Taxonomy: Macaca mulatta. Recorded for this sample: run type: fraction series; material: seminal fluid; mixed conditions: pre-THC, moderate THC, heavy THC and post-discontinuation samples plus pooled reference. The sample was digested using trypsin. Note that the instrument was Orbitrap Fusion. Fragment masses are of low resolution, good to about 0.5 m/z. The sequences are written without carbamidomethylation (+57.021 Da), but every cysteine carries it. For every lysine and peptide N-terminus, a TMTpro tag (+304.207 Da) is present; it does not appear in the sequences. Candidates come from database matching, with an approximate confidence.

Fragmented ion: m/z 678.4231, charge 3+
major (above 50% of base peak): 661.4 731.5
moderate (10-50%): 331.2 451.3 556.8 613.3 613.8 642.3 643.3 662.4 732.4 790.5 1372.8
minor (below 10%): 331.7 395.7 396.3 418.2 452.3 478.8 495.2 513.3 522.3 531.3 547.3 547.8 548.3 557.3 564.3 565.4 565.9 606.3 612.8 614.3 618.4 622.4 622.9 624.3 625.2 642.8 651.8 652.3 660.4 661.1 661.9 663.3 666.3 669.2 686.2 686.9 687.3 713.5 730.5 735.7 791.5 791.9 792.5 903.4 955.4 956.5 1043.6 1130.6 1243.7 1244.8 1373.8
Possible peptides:
  ILSIPQSSLEPLK: 0.99
Modified residues: only the fixed ones; Chemical formula: C81[13C]14H163N17[15N]4O26; Monoisotopic mass: 2032.2429 Da; Measured neutral mass: 2032.247 Da; Order not shown by the fragments: P5-Q6
Identified fragments: y1 = 451.3, y2 = 564.3, y3 = 661.4, y3²⁺ = 331.2, y4 = 790.5, y4²⁺ = 395.7, y9²⁺ = 651.8, b1 = 418.2, b2 = 531.3, b3 = 618.4, b4 = 731.5, b6 = 956.5, b7 = 1043.6, b7²⁺ = 522.3, b8 = 1130.6, b8²⁺ = 565.9, b9 = 1243.7, b9²⁺ = 622.4, b10 = 1372.8, b10²⁺ = 686.9, b12²⁺ = 791.9, b4-H2O = 713.5, b8-H2O²⁺ = 556.8, b9-H2O²⁺ = 613.3, y2 iso1 = 565.4, b4 iso1 = 732.4, y4 iso1 = 791.5, b9 iso1 = 1244.8, b10 iso1 = 1373.8